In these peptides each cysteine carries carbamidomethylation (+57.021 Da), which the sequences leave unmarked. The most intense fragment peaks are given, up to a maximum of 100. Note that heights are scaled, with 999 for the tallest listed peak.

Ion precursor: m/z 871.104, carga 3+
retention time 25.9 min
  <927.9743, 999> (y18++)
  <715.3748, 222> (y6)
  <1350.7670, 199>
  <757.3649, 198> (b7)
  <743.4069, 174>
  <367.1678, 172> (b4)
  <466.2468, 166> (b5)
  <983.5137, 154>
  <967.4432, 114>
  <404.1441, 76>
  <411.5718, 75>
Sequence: ASHAVYQPNGGSPISSTNKPISENR [60%] or another sequence or form [40%]
Neutral mass: 2610.290 Da

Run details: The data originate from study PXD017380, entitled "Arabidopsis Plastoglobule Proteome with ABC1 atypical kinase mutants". The sample was obtained from Arabidopsis thaliana. The peptides result from digestion with trypsin. Instrument: Q Exactive.